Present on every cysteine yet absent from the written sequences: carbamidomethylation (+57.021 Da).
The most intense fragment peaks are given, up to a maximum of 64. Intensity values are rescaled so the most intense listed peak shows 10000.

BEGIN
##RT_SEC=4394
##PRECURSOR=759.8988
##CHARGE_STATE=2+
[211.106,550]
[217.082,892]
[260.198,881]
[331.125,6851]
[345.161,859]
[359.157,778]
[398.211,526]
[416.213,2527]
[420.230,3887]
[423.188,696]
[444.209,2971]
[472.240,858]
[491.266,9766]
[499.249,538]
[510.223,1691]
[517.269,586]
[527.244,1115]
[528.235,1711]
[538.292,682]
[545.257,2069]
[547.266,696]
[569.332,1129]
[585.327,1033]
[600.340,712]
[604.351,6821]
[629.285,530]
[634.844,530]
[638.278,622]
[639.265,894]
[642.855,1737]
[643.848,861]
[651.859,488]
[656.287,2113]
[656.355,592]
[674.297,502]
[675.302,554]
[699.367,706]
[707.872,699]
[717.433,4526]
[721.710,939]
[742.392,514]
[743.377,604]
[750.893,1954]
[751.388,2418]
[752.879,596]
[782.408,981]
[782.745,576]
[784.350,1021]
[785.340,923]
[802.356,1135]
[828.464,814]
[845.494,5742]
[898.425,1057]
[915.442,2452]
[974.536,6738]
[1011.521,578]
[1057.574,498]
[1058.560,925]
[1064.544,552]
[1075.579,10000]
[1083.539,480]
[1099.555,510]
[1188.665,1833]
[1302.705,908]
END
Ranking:
  SENLTEQLIACLK [0.99]
Mods: only the fixed ones
Calculated mass: 1517.7759 Da
Mass error: +4.7 ppm
Intensity explained: 83%
Bond coverage: 10 of 12
Precursor neutral mass: 1517.783 Da
Ions assigned: 1075.579: y9, 491.266: y4, 331.125: b3, 604.351: y5, 974.536: y8, 845.494: y7, 717.433: y6, 420.230: y3, 444.209: b4, 416.213: a4, 915.442: b8, 751.388: parent-17^2, 656.287: b6-18, 545.257: b5, 750.893: parent-18^2, 1188.665: y10, 642.855: y11-18^2, 528.235: b5-17, 802.356: b7, 527.244: b5-18, 898.425: b8-17, 784.350: b7-18, 1058.560: y9-17, 785.340: b7-17, 1302.705: y11, 217.082: b2, 260.198: y2, 345.161: internal-IAC, 472.240: internal-LTEQ, 828.464: y7-17, 359.157: internal-TEQ, 707.872: y12-17^2, 538.292: y9^2, 1099.555: b10, 674.297: b6, 1057.574: y9-18, 651.859: y11^2

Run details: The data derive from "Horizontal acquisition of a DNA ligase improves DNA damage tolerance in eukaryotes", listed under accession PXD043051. The sample material stems from Adineta vaga. Protease: trypsin. Instrument: timsTOF Pro.